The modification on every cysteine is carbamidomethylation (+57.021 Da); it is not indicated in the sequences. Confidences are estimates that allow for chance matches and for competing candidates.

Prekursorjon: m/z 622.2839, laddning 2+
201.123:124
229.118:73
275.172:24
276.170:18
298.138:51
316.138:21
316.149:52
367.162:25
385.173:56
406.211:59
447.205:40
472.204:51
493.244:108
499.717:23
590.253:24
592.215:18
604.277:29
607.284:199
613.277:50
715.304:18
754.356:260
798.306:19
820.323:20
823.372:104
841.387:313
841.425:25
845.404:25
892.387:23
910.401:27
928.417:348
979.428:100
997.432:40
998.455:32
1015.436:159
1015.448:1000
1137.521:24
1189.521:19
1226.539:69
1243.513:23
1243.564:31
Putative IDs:
1. DISSSFNSMGAK, probability 0.99
Modifications: none
Chemical formula: C51H82N14O20S
Theoretical neutral mass: 1242.5551 Da
Error: -1.5 ppm
Share of listed intensity explained: 80%
Cleavages seen: 8 of 11
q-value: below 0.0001
Source protein: Outer membrane protein assembly factor BamA (bamA, A0A0H3C9L0)
Residues: 674-685
Taxon: Caulobacter vibrioides
Observed mass: 1242.553 Da
Ion assignments:
| m/z | ion |
|---|---|
| 201.123 | a2 |
| 229.118 | b2 |
| 275.172 | y3 |
| 298.138 | b3-H2O |
| 316.149 | b3 |
| 385.173 | b4-H2O |
| 406.211 | y4 |
| 472.204 | b5-H2O |
| 493.244 | y5 |
| 499.717 | y10-NH3++ |
| 607.284 | y6 |
| 613.277 | prec-H2O++ |
| 754.356 | y7 |
| 823.372 | y8-H2O |
| 841.387 | y8 |
| 910.401 | y9-H2O |
| 928.417 | y9 |
| 997.432 | y10-H2O |
| 1015.448 | y10 |
| 1243.564 | prec |

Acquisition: The material is from Caulobacter vibrioides NA1000. The sample: strain: NA1000; medium: PYE. Digested with trypsin. Data acquired on timsTOF Pro.